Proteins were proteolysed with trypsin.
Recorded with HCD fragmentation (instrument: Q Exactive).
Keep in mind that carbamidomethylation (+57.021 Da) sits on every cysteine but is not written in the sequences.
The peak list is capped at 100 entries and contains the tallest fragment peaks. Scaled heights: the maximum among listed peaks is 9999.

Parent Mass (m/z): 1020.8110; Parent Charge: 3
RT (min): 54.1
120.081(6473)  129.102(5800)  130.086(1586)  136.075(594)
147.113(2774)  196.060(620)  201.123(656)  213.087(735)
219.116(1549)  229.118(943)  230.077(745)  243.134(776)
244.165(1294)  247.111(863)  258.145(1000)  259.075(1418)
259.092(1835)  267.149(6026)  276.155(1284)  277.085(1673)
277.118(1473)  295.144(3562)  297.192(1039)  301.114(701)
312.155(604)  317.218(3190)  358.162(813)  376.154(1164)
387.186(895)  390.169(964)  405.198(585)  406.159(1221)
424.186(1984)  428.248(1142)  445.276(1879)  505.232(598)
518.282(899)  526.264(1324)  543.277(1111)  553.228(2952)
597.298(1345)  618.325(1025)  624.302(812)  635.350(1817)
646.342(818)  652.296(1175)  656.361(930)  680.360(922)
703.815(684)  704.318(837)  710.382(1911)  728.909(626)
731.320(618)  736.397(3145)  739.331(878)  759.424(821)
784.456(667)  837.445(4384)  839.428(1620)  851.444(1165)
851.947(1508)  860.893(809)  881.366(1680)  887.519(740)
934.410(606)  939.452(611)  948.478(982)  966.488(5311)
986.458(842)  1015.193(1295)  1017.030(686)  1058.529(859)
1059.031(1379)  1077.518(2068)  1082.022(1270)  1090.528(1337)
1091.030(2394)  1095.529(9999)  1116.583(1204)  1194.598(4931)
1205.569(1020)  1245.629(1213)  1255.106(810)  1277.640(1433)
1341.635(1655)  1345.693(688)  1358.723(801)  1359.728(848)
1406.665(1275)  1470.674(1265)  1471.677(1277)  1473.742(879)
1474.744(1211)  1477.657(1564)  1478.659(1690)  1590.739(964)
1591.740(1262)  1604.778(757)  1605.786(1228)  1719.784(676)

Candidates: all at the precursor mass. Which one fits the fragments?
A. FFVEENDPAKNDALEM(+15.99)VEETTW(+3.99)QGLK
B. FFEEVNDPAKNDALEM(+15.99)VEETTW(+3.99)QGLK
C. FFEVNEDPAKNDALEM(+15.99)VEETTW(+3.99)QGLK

B, namely FFEEVNDPAKNDALEM(+15.99)VEETTW(+3.99)QGLK. The b and y ion matches total 20 for A, 22 for B and 20 for C.

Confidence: probable
Fragment matches: [(120.08, "Imm-F"), (129.10, "y1-H2O"), (130.09, "y1-NH3"), (147.11, "y1"), (201.12, "int EV-CO"), (213.09, "int DP"), (219.12, "int M(+15.99)V-CO"), (229.12, "int EV"), (230.08, "int ND"), (243.13, "int LE"), (247.11, "int M(+15.99)V"), (259.08, "int EM(+15.99)-H2O"), (259.09, "int EE"), (267.15, "a2"), (277.09, "int EM(+15.99)"), (277.12, "int FE"), (295.14, "b2"), (297.19, "int PAK"), (301.11, "int NDA"), (317.22, "y3"), (358.16, "int EEV"), (376.15, "int EM(+15.99)V"), (390.17, "int LEM(+15.99)"), (406.16, "int FEE"), (424.19, "b3"), (428.25, "y4-NH3"), (445.28, "y4"), (505.23, "int FEEV"), (526.26, "int PAKND"), (553.23, "b4"), (597.30, "int PAKNDA"), (618.33, "y5-NH3"), (624.30, "a5"), (635.35, "y5"), (652.30, "b5"), (703.82, "b12²⁺"), (704.32, "b12²⁺ iso1"), (736.40, "y6"), (739.33, "b13²⁺"), (837.45, "y7"), (881.37, "b7"), (948.48, "y8-H2O"), (966.49, "y8"), (1058.53, "y19-CH4SO²⁺"), (1059.03, "y19-CH4SO²⁺ iso1"), (1077.52, "y9-H2O"), (1082.02, "y19-NH3²⁺"), (1090.53, "y19²⁺"), (1091.03, "y19²⁺ iso1"), (1095.53, "y9"), (1194.60, "y10"), (1277.64, "y11-CH4SO"), (1341.64, "y11"), (1470.67, "y12"), (1471.68, "y12 iso1"), (1477.66, "b13"), (1478.66, "b13 iso1"), (1590.74, "b14"), (1591.74, "b14 iso1"), (1719.78, "b15")]